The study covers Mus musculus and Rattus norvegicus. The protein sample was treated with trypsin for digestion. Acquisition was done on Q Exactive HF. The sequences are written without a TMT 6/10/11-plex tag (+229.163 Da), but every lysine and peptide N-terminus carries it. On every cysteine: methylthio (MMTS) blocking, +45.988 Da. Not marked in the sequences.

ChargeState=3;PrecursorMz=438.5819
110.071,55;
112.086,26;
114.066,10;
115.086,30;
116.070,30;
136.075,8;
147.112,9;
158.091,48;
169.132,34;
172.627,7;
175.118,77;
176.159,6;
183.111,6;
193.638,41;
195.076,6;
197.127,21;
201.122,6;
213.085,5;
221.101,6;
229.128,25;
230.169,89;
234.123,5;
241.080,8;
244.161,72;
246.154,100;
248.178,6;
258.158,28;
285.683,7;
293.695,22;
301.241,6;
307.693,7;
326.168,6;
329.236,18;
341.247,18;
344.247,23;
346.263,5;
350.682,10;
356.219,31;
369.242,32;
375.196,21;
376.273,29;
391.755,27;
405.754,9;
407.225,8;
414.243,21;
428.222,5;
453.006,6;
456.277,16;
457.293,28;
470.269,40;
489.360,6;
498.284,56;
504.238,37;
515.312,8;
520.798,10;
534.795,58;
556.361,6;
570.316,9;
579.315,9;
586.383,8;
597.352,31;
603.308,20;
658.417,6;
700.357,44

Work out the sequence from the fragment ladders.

Precursor m/z 438.5819, charge 3+, neutral mass 1312.724 Da.

y ions: C-terminus first, starting mass water plus a proton (19.018):
y1 175.118: +156.100 = R
y2 246.154: +71.036 = A
y3 375.196: +129.042 = E
y4 504.238: +129.042 = E
y5 603.308: +99.070 = V
y6 700.357: +97.049 = P
The last y ion falls 613.37 short of MH+, which corresponds to residues left unassigned

Partial sequence: <613.37>PVEEAR.

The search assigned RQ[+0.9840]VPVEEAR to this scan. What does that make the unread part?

Gap 613.37 -> [+229.1629]-RQ[+0.9840]V (613.375)
Calculated mass 1312.730 Da; observed 1312.724 Da.

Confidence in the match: 0.99
Assignments: 112.086 immonium R-NH3, 158.091 y1-NH3+, 169.132 internal-VP-CO, 175.118 y1+, 193.638 b1++, 197.127 internal-VP, 229.128 y2-NH3+, 230.169 cleaved tag, 234.123 y6+++, 246.154 y2+, 258.158 b2++, 307.693 b3++, 326.168 internal-Q[+0.9840]VP, 350.682 y6++, 356.219 b4++, 375.196 y3+, 405.754 b5++, 470.269 b6++, 498.284 b2-NH3+, 504.238 y4+, 515.312 b2+, 534.795 b7++, 570.316 b8++, 586.383 a3+, 597.352 b3-NH3+, 603.308 y5+, 700.357 y6+